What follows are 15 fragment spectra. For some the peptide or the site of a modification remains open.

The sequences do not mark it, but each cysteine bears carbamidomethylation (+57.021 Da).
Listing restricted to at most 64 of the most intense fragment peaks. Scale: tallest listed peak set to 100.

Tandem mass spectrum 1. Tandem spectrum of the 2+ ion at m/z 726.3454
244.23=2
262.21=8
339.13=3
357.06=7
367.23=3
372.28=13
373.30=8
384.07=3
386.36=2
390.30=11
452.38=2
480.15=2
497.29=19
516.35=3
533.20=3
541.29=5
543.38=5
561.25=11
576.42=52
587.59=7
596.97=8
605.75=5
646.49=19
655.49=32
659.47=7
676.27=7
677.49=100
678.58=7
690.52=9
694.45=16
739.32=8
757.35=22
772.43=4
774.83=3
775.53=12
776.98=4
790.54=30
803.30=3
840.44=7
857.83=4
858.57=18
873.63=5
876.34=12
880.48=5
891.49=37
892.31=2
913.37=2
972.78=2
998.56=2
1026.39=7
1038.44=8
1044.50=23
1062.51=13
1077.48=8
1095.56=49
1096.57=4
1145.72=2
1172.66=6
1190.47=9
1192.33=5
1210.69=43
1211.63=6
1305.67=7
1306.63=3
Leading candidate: AAVDGM[Oxidation]TLTWQDK
Chance of being right: 0.99
Modifications: oxidation on M6; Organism: Bacillus subtilis; Stretches of unproven order: none
Peak identities:
ion	m/z
y2	262.21
y3	390.30
y4	576.42
y5	677.49
y6	790.54
y7	891.49
y8	1038.44
y9	1095.56
y10	1210.69
y11(2+)	655.49
b4	357.06
b6	561.25
b8	775.53
b9	876.34
b10	1062.51
b11	1190.47
b12	1305.67
y2-18	244.23
y3-18	372.28
y5-18	659.47
y6-18	772.43
y7-18	873.63
y9-18	1077.48
y11-18(2+)	646.49
b4-18	339.13
b6-18	543.38
b8-18	757.35
b9-18	858.57
b10-18	1044.50
b11-18	1172.66
a5	386.36
y5 M+1	678.58
y7 M+1	892.31
y9 M+1	1096.57
y10 M+1	1211.63
b12 M+1	1306.63

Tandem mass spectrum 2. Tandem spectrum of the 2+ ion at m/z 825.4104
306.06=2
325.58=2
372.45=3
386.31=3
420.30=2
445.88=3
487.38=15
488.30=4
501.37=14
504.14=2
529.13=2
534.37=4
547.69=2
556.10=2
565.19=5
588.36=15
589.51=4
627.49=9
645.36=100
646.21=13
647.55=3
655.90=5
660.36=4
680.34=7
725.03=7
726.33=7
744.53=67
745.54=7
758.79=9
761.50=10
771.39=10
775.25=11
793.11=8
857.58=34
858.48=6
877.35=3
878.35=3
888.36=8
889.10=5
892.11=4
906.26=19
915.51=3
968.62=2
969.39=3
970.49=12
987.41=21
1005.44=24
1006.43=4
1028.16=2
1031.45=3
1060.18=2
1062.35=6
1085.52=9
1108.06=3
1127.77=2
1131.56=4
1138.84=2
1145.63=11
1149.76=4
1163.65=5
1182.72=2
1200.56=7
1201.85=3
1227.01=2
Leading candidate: YTGQDDIIVGTPSAGR
Chance of being right: 0.65
Other candidates: YASQDDIIVGSPTAGR, 0.30
More than one peptide fits the precursor and some of the fragments.
Peak identities for the first candidate:
ion	m/z
y5	487.38
y6	588.36
y7	645.36
y8	744.53
y9	857.58
y10	970.49
y11	1085.52
y12	1200.56
b5	565.19
b6	680.34
b8	906.26
b9	1005.44
b11	1163.65
y8-18	726.33
y12-18	1182.72
b7-18	775.25
b8-18	888.36
b9-18	987.41
b11-18	1145.63
y5 M+1	488.30
y6 M+1	589.51
y7 M+1	646.21
y8 M+1	745.54
y9 M+1	858.48
b9 M+1	1006.43

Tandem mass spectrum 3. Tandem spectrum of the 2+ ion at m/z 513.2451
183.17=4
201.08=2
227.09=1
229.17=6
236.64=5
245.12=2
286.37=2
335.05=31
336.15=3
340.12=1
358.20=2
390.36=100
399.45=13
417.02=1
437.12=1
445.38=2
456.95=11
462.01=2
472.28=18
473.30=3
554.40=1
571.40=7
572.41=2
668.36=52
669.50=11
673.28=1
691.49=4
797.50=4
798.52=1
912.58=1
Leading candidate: LDEPVHCR
Chance of being right: 0.99
Modifications: only the fixed ones; Organism: Bacillus subtilis; Stretches of unproven order: C7-R8
Peak identities:
ion	m/z
y3	472.28
y4	571.40
y5	668.36
y6	797.50
y6(2+)	399.45
y7(2+)	456.95
b2	229.17
b3	358.20
b6	691.49
y6-18(2+)	390.36
a2	201.08
y5(2+) or y2	335.05
y3 M+1	473.30
y4 M+1	572.41
y5 M+1	669.50
y6 M+1	798.52

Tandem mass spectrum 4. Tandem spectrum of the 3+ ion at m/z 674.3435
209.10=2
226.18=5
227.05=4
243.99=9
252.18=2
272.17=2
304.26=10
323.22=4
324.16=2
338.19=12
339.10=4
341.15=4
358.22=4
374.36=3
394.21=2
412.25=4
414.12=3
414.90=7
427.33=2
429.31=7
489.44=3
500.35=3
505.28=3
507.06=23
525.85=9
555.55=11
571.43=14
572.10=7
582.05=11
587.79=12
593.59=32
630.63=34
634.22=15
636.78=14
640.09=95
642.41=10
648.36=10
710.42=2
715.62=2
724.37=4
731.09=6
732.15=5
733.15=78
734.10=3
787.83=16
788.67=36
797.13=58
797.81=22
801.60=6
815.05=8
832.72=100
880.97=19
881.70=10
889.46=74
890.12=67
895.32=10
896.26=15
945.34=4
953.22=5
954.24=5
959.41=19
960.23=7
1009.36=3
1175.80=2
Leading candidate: NENAQDAHEAIRPTSVLR
Chance of being right: 0.99
Modifications: none; Organism: Bacillus subtilis; Stretches of unproven order: D6-A7, A10-I11, R12-R18
Peak identities:
ion	m/z
y7(2+)	414.90
y9(2+)	507.06
y9(3+)	338.19
y10(2+)	571.43
y11(2+)	640.09
y13(2+)	733.15
y14(2+)	797.13
y15(2+)	832.72
y15(3+)	555.55
y16(2+)	889.46
y16(3+)	593.59
y17(2+)	954.24
b2	243.99
b3	358.22
b4	429.31
b9	1009.36
b9(2+)	505.28
y14-18(2+)	787.83
b2-18	226.18
b3-17	341.15

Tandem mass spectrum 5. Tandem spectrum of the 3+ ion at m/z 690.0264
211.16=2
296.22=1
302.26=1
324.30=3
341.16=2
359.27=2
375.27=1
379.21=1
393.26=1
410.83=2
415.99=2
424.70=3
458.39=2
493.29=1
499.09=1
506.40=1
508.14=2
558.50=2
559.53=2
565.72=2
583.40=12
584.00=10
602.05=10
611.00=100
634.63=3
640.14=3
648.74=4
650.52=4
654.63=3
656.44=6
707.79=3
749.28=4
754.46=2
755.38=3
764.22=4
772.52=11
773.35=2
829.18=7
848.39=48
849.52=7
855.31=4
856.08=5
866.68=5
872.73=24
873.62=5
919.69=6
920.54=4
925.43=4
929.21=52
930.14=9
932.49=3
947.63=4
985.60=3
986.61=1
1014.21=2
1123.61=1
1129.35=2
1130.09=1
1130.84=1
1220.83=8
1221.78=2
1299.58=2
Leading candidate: THPDLQGVPGM[Oxidation]FVNTVALR
Chance of being right: 0.99
Modifications: oxidation on M11; Organism: Bacillus subtilis; Stretches of unproven order: T1-G7, G10-M11, V13-N14, A17-L18
Peak identities:
ion	m/z
y3	359.27
y4	458.39
y5	559.53
y7	772.52
y8	919.69
y10	1123.61
y11	1220.83
y11(2+)	611.00
b7	749.28
b8	848.39
b8(2+)	424.70
b12(2+)	648.74
b18(2+)	947.63
y11-18(2+)	602.05
b10-17	985.60
a2	211.16
y7 M+1	773.35
b8 M+1	849.52
y8 M+1	920.54
b10-17 M+1	986.61
y11 M+1	1221.78

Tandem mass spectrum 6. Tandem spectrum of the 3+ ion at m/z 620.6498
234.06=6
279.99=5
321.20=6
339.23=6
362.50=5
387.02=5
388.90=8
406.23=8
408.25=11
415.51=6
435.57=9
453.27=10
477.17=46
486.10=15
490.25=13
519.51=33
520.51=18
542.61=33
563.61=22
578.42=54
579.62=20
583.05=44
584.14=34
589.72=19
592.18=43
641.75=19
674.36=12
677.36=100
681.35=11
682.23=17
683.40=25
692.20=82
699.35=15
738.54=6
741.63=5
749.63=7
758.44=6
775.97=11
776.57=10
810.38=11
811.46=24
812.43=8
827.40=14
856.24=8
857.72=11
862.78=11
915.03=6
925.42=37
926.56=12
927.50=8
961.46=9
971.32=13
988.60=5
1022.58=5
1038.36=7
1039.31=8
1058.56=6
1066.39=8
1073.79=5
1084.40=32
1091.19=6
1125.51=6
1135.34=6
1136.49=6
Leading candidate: EVNQEVQSGLVVTDNTK
Chance of being right: 0.99
Modifications: none; Organism: Bacillus subtilis; Stretches of unproven order: E1-V6, S8-G9, D14-T16
Peak identities:
ion	m/z
y4	477.17
y5	578.42
y6	677.36
y6(2+)	339.23
y7	776.57
y7(2+)	388.90
b6	699.35
b7	827.40
b9	971.32
b9(2+)	486.10
b10	1084.40
b10(2+)	542.61
b11(2+)	592.18
b12(2+)	641.75
b13(2+)	692.20
b16(2+)	857.72
y7-18	758.44
b4-18	453.27
b6-18	681.35
b6-17	682.23
b7-17	810.38
b13-18(2+)	683.40

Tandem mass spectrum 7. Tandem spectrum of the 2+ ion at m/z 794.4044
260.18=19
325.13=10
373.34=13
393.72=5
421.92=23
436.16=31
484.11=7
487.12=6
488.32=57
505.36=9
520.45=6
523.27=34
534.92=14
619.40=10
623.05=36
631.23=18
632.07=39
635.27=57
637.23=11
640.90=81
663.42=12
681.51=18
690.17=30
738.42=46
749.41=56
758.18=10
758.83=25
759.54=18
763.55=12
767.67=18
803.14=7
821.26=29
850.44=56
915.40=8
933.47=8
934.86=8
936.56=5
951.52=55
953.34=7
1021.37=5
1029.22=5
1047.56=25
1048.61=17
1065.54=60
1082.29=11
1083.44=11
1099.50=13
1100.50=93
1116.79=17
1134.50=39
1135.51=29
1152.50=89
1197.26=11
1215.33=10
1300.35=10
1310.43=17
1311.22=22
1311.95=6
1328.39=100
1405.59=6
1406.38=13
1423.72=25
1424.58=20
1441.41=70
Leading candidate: [Gln->pyro-Glu]-QPVQSNTTNFDILK
Chance of being right: 0.99
Modifications: cyclisation to pyroglutamate on the N-terminus; Organism: Bacillus subtilis; Stretches of unproven order: Q1-V3, L13-K14
Peak identities:
ion	m/z
y2	260.18
y3	373.34
y4	488.32
y5	635.27
y6	749.41
y7	850.44
y8	951.52
y9	1065.54
y10	1152.50
y11(2+)	640.90
b4	436.16
b5	523.27
b6	637.23
b7	738.42
b9	953.34
b10	1100.50
y8-18	933.47
y9-18	1047.56
y12-18(2+)	681.51
b5-18	505.36
b6-18	619.40
b8-18	821.26
b9-17	936.56
b13-18	1423.72
y9-18 M+1	1048.61
b13-18 M+1	1424.58

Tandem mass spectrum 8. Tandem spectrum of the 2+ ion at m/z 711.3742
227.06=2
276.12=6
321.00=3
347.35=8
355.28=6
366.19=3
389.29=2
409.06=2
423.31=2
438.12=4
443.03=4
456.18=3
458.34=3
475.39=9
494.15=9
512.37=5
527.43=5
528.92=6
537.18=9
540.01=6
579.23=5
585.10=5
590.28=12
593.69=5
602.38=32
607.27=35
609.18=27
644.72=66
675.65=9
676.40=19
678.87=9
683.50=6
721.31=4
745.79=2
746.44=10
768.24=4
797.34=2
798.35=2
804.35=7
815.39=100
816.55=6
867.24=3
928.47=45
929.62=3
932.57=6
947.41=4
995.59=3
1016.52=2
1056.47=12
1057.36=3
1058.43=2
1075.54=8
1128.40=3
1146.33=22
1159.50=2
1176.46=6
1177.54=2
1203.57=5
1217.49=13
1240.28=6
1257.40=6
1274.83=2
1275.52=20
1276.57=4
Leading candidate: AFFQLNPEQTVK
Chance of being right: 0.99
Modifications: none; Organism: Bacillus subtilis; Stretches of unproven order: P7-E8
Peak identities:
ion	m/z
y3	347.35
y4	475.39
y7	815.39
y8	928.47
y9	1056.47
y9(2+)	528.92
y10	1203.57
y10(2+)	602.38
y11(2+)	675.65
b3	366.19
b4	494.15
b5	607.27
b6	721.31
b8	947.41
b9	1075.54
b10	1176.46
b11	1275.52
y4-17	458.34
y7-18	797.34
y7-17	798.35
b5-17	590.28
b10-17	1159.50
a5	579.23
y7 M+1	816.55
y8 M+1	929.62
b10 M+1	1177.54
b11 M+1	1276.57

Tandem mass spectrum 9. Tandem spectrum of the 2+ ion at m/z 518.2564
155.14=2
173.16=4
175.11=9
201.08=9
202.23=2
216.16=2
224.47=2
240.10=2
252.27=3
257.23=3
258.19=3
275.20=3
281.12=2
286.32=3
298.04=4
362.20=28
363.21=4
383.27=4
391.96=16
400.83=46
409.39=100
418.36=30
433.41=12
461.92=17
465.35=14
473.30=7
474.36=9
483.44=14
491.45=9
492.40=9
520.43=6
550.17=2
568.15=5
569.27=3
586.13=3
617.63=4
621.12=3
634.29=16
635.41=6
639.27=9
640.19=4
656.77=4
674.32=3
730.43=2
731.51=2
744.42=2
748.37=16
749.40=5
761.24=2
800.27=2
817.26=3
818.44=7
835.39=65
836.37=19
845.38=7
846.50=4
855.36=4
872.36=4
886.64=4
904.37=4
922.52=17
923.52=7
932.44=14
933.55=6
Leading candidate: LSSNNSASQK
Chance of being right: 0.99
Modifications: none; Organism: Bacillus subtilis; Stretches of unproven order: N5-S6, Q9-K10
Peak identities:
ion	m/z
y2	275.20
y3	362.20
y4	433.41
y6	634.29
y7	748.37
y8	835.39
y8(2+)	418.36
y9	922.52
y9(2+)	461.92
b2	201.08
b7	674.32
b8	761.24
y2-18	257.23
y7-18	730.43
y8-17	818.44
y8-18(2+)	409.39
y9-18	904.37
b9-17	872.36
a2	173.16
y3 M+1	363.21
y6 M+1	635.41
y7 M+1	749.40
y8 M+1	836.37
y9 M+1	923.52

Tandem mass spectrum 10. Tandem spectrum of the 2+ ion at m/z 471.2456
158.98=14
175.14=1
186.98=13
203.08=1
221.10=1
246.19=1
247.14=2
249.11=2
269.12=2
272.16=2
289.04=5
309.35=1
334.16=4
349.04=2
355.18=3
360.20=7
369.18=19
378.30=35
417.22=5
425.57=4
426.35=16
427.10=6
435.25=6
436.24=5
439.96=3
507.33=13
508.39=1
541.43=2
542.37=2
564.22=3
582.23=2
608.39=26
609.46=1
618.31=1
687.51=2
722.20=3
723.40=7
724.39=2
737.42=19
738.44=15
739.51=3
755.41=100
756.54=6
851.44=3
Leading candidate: SVFTFNAR
Chance of being right: 0.99
Modifications: none; Organism: Bacillus subtilis; Stretches of unproven order: S1-V2
Peak identities:
ion	m/z
y1	175.14
y2	246.19
y3	360.20
y4	507.33
y5	608.39
y6	755.41
y6(2+)	378.30
b2	186.98
b3	334.16
b4	435.25
y6-18	737.42
y6-18(2+)	369.18
b4-18	417.22
b5-18	564.22
y4 M+1	508.39
y5 M+1	609.46
y6 M+1	756.54

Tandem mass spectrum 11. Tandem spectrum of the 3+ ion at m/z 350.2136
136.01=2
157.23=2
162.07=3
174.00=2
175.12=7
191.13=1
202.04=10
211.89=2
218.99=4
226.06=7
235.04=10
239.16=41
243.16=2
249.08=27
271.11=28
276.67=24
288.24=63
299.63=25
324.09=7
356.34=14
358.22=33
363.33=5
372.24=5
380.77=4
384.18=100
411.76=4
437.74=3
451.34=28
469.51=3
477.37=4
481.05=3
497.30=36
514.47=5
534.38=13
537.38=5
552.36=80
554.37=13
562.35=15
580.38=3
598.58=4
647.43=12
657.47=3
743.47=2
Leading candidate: RNLLTYLR
Chance of being right: 0.99
Modifications: none; Organism: Bacillus subtilis; Stretches of unproven order: R1-N2
Peak identities:
ion	m/z
y1	175.12
y2	288.24
y3	451.34
y4	552.36
y4(2+)	276.67
b2	271.11
b3	384.18
b4	497.30
b4(2+)	249.08
b5(2+)	299.63
y5-18	647.43
y6-18(2+)	380.77
b5-18	580.38
b6-18(2+)	372.24
a2	243.16
a3	356.34
immonium Y	136.01

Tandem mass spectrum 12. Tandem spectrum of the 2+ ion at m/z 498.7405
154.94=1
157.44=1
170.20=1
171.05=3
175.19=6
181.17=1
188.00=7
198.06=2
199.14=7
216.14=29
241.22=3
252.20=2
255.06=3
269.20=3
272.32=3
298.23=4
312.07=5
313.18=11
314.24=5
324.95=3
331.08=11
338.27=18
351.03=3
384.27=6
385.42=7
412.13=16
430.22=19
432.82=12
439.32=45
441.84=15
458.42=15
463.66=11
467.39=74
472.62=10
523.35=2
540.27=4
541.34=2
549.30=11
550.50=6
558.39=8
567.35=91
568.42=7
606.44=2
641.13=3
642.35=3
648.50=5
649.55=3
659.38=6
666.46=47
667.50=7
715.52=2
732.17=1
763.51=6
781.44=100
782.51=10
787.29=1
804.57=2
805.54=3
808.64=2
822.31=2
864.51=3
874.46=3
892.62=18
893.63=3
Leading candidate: NTDVQTYR
Chance of being right: 0.99
Modifications: none; Organism: Bacillus subtilis; Stretches of unproven order: none
Peak identities:
ion	m/z
y1	175.19
y2	338.27
y3	439.32
y4	567.35
y5	666.46
y6	781.44
y7(2+)	441.84
b2	216.14
b3	331.08
b4	430.22
b5	558.39
b6	659.38
y4-18	549.30
y6-18	763.51
y7-18	864.51
y7-18(2+)	432.82
b2-18	198.06
b2-17	199.14
b3-18	313.18
b5-18	540.27
y4 M+1	568.42
y5 M+1	667.50
y6 M+1	782.51

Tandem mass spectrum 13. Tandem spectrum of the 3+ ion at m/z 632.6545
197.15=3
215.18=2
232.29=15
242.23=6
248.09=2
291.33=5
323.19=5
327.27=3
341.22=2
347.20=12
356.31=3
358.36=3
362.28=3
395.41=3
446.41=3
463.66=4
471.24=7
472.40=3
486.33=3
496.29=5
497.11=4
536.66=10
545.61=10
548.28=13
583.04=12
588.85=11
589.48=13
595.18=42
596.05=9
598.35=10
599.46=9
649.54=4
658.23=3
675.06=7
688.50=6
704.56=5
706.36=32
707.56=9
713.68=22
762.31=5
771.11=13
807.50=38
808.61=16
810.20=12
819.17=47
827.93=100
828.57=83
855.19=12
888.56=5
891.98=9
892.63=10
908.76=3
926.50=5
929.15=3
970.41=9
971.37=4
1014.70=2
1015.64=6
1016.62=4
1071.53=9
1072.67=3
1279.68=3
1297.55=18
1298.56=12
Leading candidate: IKNDKPETYTSAWAGSK
Chance of being right: 0.99
Modifications: none; Organism: Bacillus subtilis; Stretches of unproven order: P6-E7, S11-A12, A14-K17
Peak identities:
ion	m/z
y4	362.28
y5	548.28
y7	706.36
y8	807.50
y9	970.41
y10	1071.53
y12	1297.55
y12(2+)	649.54
y13(2+)	713.68
y14(2+)	771.11
y15(2+)	827.93
y16(2+)	891.98
y16(3+)	595.18
b2	242.23
b3	356.31
b4	471.24
b8	926.50
b8(2+)	463.66
b9(2+)	545.61
b12(2+)	675.06
y12-18	1279.68
y15-18(2+)	819.17
b4 M+1	472.40
y8 M+1	808.61
y9 M+1	971.37
y10 M+1	1072.67
y12 M+1	1298.56

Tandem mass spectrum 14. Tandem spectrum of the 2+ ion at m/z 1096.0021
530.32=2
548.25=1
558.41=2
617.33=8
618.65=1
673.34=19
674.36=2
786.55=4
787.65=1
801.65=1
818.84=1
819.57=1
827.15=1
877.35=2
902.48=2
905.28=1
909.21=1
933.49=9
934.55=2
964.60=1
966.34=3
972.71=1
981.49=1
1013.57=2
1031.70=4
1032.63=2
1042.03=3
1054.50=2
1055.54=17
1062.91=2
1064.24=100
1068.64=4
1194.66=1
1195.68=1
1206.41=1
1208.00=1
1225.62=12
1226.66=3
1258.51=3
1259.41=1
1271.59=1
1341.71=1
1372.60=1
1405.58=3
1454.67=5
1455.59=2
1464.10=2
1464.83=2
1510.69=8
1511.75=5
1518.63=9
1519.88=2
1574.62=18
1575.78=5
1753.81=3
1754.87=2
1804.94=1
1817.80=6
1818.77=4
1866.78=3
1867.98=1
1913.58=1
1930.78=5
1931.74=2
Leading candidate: TREGNDLFYEM[Oxidation]SDSGVINK
Chance of being right: 0.99
Modifications: oxidation on M11; Organism: Bacillus subtilis; Stretches of unproven order: T1-D6, Y9-E10, M11-D13, S14-V16, N18-K19
Peak identities:
ion	m/z
y6	617.33
y9	966.34
y11	1258.51
y12	1405.58
y13	1518.63
b6	673.34
b7	786.55
b8	933.49
b10	1225.62
b13	1574.62
b16	1817.80
b17	1930.78
b6 M+1	674.36
b7 M+1	787.65
b8 M+1	934.55
b10 M+1	1226.66
y11 M+1	1259.41
b13 M+1	1575.78
b16 M+1	1818.77
b17 M+1	1931.74

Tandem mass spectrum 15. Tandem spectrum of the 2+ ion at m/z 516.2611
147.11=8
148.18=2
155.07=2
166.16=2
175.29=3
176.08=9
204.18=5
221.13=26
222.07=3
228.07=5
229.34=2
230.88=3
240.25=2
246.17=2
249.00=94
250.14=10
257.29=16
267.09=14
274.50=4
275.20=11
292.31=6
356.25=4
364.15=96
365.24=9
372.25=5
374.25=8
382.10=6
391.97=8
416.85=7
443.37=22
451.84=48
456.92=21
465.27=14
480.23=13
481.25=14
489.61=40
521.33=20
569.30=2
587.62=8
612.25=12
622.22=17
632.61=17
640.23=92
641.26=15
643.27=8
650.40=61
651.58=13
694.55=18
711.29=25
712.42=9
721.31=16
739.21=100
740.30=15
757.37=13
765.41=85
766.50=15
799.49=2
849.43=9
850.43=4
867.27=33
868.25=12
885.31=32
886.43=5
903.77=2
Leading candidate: EHDEFVKK
Chance of being right: 0.99
Modifications: none; Organism: Bacillus subtilis; Stretches of unproven order: none
Peak identities:
ion	m/z
y1	147.11
y2	275.20
y3	374.25
y4	521.33
y5	650.40
y6	765.41
y7(2+)	451.84
b2	267.09
b3	382.10
b6	757.37
b7	885.31
y2-18	257.29
y3-18	356.25
b2-18	249.00
b3-18	364.15
b5-18	640.23
b6-18	739.21
b3-18 M+1	365.24
b5-18 M+1	641.26
y5 M+1	651.58
b6-18 M+1	740.30
y6 M+1	766.50
b7 M+1	886.43

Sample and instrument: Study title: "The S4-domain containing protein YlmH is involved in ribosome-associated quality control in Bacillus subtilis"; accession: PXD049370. The sample derives from Bacillus subtilis subsp. subtilis str. 168. The digest was prepared with trypsin. Run on Q Exactive Plus. Fragments were measured at unit resolution, so match them within 0.5 m/z.